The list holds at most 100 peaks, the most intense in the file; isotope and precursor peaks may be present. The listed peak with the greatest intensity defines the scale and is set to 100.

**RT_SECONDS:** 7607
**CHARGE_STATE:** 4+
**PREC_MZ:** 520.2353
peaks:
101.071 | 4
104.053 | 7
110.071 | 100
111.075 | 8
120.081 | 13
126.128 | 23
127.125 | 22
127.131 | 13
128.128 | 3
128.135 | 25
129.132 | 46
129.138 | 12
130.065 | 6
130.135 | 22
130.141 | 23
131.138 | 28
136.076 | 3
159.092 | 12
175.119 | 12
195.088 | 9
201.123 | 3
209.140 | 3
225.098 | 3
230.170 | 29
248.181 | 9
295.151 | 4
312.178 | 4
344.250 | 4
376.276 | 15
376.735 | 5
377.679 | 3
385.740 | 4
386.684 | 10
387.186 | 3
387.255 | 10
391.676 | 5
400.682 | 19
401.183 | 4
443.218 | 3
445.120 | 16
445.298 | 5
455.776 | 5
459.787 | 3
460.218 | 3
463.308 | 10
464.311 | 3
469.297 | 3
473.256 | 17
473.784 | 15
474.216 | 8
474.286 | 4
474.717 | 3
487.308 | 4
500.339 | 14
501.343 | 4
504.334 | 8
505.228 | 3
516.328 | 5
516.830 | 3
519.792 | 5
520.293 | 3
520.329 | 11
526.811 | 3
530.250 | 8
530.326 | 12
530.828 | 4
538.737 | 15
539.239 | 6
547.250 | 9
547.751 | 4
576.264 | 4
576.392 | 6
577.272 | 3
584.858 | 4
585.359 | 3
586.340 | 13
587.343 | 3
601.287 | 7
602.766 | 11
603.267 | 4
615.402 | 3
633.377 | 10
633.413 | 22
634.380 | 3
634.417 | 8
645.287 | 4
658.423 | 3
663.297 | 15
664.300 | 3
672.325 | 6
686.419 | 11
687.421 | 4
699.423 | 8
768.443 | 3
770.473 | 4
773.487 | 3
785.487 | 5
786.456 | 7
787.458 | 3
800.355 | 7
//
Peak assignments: 110.071 (immonium H), 129.132 (reporter ion), 230.170 (tag ion), 131.138 (reporter ion), 128.135 (reporter ion), 130.141 (reporter ion), 126.128 (reporter ion), 127.125 (reporter ion), 130.135 (reporter ion), 400.682 (b5++), 538.737 (b7++), 663.297 (b4), 127.131 (reporter ion), 120.081 (immonium F), 175.119 (y1), 129.138 (reporter ion), 602.766 (b8++), 474.216 (b6++), 530.250 (y4), 111.075 (immonium H isotope), 104.053 (immonium M), 800.355 (b5), 601.287 (y5), 539.239 (b7++ isotope), 672.325 (y6), 391.676 (b5-H2O++), 603.267 (b8++ isotope), 401.183 (b5++ isotope), 295.151 (y2-NH3), 576.264 (b3), 312.178 (y2), 101.071 (immonium Q), 645.287 (b4-H2O), 443.218 (y3), 128.128 (reporter ion), 664.300 (b4 isotope), 505.228 (b2), 577.272 (b3 isotope), 474.717 (b6++ isotope)
Best candidate: [TMT6plex]-DC[Carbamidomethyl]ASHFEQMAAASMHR - 0.99
Calculated monoisotopic mass: 2076.9131 Da | Error: -0.5 ppm | Matched intensity: 57% | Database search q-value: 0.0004 | Protein: Sulfhydryl oxidase 1 (QSOX1, O00391) | Position in protein: 451-466 | Species: Homo sapiens

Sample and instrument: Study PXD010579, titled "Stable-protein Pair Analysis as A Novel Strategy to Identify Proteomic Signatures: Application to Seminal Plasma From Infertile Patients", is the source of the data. The analysed material came from Homo sapiens. The study sought seminal plasma proteome signatures of infertile men grouped by semen parameters (normozoospermic, asthenozoospermic, oligozoospermic, azoospermic; 4 each). It used TMT 10-plex quantification in two multiplex pools, each with 8 patient samples plus a pooled internal control, and analysed stable-protein pairs. The single deposited run is one multiplexed pool mixing several patient groups. Sample details: material: seminal plasma. Peptides were generated by digestion with trypsin. The peptide ions were fragmented by HCD; the mass spectrometer was LTQ Orbitrap Velos.